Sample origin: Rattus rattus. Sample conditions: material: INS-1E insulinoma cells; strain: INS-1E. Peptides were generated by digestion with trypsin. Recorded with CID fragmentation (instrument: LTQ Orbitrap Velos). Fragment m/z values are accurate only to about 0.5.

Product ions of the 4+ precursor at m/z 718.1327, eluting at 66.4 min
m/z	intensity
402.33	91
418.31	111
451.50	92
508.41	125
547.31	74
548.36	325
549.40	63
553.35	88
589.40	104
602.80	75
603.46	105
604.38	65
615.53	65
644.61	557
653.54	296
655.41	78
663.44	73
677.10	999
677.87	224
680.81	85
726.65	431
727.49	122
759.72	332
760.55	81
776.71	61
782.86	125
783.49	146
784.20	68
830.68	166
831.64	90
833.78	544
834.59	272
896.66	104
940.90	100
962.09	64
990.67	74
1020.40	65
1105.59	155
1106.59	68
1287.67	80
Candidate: [iTRAQ8plex]-IEGLLC[Carbamidomethyl]DVTLVPGDGEEIFPVHR (near certain)
Chemical formula: C121[13C]7H205N32[15N]O39S
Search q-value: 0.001
Source protein: Kelch-like 9 (Drosophila) (Klhl9, B5DEL5)
Position in protein: 45-67
Precursor neutral mass: 2868.502 Da
Residues whose order the peaks leave open: G3-L5, P12-I18, P20-R23
Peak annotations:
y12 2+ 677.10
y15 2+ 833.78
y13 2+ 726.65
b11 2+ 759.72
b9 2+ 653.54
b5 830.68
b7 1105.59
y4 508.41
y14 2+ 782.86
b1 418.31
y16 3+ 589.40
y17 2+ 940.90
b5 iso1 831.64
b7 2+ 553.35
y18 3+ 680.81
b9-H2O 1287.67
y5 655.41
b2 547.31
b6 990.67
b7 iso1 1106.59
y18 2+ 1020.40